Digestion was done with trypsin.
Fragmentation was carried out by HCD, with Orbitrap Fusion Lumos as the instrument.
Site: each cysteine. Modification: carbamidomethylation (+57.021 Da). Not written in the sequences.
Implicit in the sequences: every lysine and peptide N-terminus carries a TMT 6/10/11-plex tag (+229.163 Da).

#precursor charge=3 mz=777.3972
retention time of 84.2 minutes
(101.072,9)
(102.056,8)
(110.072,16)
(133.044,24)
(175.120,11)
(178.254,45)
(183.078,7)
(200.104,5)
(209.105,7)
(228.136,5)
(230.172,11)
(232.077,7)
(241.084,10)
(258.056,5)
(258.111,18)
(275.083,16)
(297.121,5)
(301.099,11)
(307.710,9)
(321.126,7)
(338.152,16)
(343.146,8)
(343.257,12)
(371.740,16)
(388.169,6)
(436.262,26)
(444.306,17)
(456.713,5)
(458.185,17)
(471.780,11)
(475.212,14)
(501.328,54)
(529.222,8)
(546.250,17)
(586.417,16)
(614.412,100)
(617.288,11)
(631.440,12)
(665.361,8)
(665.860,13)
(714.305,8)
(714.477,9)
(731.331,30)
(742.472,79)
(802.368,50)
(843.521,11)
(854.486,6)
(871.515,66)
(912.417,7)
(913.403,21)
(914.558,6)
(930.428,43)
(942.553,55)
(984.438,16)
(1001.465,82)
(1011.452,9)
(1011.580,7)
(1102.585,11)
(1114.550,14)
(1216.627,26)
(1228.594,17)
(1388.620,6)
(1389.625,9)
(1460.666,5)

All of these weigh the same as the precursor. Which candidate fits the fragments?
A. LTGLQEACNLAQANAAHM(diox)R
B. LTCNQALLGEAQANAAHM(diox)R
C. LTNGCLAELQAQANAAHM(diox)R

A - LTGLQEACNLAQANAAHM(diox)R.

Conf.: probable
Peaks accounted for:
  101.072 Q immonium
  102.056 E immonium
  110.072 H immonium
  133.044 C(cam) immonium
  175.120 y1
  200.104 int AQ
  209.105 int AH
  228.136 int NL
  230.172 whole tag
  232.077 int AC
  258.111 int QE
  275.083 int CN
  301.099 int HM(diox)
  321.126 y2-NH3
  338.152 y2
  343.257 b1
  388.169 int CNL
  444.306 b2
  458.185 y3-NH3
  475.212 y3
  501.328 b3
  529.222 y4-NH3
  546.250 y4
  586.417 a4
  614.412 b4
  617.288 y5
  714.305 y6-NH3
  714.477 a5
  731.331 y6
  742.472 b5
  802.368 y7
  843.521 a6
  854.486 b6-NH3
  871.515 b6
  913.403 y8-NH3
  914.558 a7
  930.428 y8
  942.553 b7
  984.438 y9-NH3
  1001.465 y9
  1102.585 b8
  1114.550 y10
  1216.627 b9
  1228.594 y11
  1388.620 y12
  1389.625 y12 13C